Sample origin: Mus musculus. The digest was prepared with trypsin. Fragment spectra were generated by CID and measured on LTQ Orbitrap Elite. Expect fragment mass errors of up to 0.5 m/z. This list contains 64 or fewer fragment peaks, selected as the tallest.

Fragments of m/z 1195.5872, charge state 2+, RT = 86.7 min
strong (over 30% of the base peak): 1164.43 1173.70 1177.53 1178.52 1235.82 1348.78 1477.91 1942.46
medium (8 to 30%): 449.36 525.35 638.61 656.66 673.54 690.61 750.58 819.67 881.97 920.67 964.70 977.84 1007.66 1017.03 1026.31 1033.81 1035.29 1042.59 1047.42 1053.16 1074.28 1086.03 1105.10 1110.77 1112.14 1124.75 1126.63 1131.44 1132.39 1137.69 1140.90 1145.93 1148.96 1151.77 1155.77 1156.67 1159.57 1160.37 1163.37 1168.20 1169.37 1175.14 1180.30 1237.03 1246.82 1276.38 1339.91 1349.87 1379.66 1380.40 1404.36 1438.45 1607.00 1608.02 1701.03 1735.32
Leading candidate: ENK[Carbamidomethyl]NLQEEISDLTEQLGSTGK - 40%; [Carbamidomethyl]-ENKNLQEEISDLTEQLGSTGK - 25%
Assigned peaks (first sequence):
m/z 449.36: y5
m/z 525.35: b4-H2O
m/z 638.61: b5-H2O
m/z 656.66: b5
m/z 673.54: y7-NH3
m/z 690.61: y7
m/z 819.67: y8
m/z 920.67: y9
m/z 1033.81: y10
m/z 1042.59: b8
m/z 1074.28: y19²⁺
m/z 1131.44: y20²⁺
m/z 1137.69: b9-H2O
m/z 1155.77: b9
m/z 1156.67: b9 13C
m/z 1235.82: y12
m/z 1348.78: y13
m/z 1349.87: y13 13C
m/z 1477.91: y14
m/z 1607.00: y15
m/z 1608.02: y15 13C
m/z 1701.03: b14